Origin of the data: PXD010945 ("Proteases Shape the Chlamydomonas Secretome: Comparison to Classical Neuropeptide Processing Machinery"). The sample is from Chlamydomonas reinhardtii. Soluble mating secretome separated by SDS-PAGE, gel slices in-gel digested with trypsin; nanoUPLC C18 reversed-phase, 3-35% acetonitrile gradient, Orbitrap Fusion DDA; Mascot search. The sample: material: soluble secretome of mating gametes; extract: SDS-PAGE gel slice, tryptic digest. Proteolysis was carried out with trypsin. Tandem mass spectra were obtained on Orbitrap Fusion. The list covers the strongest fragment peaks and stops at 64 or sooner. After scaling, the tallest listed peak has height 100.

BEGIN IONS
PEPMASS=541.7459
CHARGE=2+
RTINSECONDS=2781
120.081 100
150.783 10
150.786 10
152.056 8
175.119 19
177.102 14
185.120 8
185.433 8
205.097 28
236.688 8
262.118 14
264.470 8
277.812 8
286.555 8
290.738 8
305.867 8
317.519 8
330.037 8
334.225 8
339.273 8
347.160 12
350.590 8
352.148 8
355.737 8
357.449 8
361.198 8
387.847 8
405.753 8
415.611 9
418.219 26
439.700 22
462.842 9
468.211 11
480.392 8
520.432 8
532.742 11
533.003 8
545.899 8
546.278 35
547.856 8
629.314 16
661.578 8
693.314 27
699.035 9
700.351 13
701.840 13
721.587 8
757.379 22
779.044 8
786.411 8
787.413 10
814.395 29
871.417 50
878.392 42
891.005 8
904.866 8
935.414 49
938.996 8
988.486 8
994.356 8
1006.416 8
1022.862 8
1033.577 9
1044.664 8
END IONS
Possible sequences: {"FGGGAM[Oxidation]QGWR": "99%"}
Mods: oxidation on M6
Formula: C47H67N15O13S
Calculated monoisotopic mass: 1081.4763 Da
Mass error: +0.8 ppm
Explained intensity: 58%
Cleavages seen: 8 of 9
Species: Chlamydomonas reinhardtii
Order not fixed by the main ion series: G4-A5
Assignments: 120.081 -> F immonium, 175.119 -> y1, 177.102 -> a2, 205.097 -> b2, 262.118 -> b3, 347.160 -> y5^2, 361.198 -> y2, 418.219 -> y3, 439.700 -> y8^2, 468.211 -> y9^2, 532.742 -> parent-H2O^2, 546.278 -> y4, 629.314 -> y5-CH4SO, 693.314 -> y5, 700.351 -> y6-CH4SO, 814.395 -> y8-CH4SO, 871.417 -> y9-CH4SO, 878.392 -> y8, 935.414 -> y9